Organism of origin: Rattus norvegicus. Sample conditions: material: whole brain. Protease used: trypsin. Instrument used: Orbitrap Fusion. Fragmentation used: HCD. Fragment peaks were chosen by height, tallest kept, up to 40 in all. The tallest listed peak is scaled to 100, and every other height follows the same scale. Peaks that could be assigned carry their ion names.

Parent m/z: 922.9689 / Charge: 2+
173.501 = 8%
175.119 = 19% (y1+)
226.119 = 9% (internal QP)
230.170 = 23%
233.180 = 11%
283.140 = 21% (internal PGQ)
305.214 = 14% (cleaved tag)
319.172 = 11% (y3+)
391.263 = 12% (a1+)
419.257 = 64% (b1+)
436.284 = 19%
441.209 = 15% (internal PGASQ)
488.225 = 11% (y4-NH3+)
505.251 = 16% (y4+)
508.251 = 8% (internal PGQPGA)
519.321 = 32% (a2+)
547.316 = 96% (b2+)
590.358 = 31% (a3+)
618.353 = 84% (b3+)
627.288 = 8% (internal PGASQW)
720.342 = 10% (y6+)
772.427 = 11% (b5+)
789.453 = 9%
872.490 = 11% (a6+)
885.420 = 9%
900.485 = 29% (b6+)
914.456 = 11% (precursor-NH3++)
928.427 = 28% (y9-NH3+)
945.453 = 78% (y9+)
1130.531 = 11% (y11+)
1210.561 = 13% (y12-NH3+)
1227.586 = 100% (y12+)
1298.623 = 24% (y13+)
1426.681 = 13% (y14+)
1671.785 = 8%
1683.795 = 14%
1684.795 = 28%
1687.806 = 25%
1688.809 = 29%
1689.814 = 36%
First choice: (+304.21)-NQAPGQPGASQWGSR
Estimated confidence: very strong
Could also be: none in contention
Mods: a TMTpro tag on the N-terminus | Monoisotopic mass: 1843.9250 Da | Precursor error: -0.9 ppm | Intensity explained: 78% | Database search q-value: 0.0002 | Residues whose order the peaks leave open: P7-A9, S10-Q11, G13-S14